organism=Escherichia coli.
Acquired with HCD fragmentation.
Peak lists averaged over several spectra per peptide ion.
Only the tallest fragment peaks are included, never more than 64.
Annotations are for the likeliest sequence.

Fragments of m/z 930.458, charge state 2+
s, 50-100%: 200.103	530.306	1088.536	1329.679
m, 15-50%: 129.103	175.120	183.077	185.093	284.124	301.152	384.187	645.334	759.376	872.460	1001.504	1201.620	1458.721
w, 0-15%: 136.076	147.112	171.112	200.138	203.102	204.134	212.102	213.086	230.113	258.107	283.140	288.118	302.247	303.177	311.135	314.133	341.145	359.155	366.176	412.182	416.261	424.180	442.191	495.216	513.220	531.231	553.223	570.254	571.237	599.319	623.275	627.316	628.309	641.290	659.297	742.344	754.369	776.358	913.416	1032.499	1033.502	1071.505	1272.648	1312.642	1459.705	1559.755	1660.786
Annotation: 175.120 y1, 183.077 b2-17, 185.093 internal TT-18, 200.103 b2, 203.102 internal TT, 212.102 internal QT-18, 230.113 internal QT, 258.107 internal EGA, 283.140 b3-18, 284.124 b3-17, 288.118 internal TEG, 301.152 b3, 303.177 y2, 359.155 internal TEGA, 384.187 b4-18, 416.261 y3, 530.306 y4, 570.254 b6-18, 571.237 b6-17, 628.309 y5-17, 641.290 b7-18, 645.334 y5, 659.297 b7, 742.344 y6-17, 754.369 b8-18, 759.376 y6, 872.460 y7, 1001.504 y8, 1071.505 y9-17, 1088.536 y9, 1201.620 y10, 1272.648 y11, 1329.679 y12, 1458.721 y13, 1459.705 y13 isotope, 1559.755 y14
Hits: {"AQTTEGALSEINN[+0.9840]NLQR": "60%", "AQTTEGALSEINNN[+0.9840]LQR": "40%"}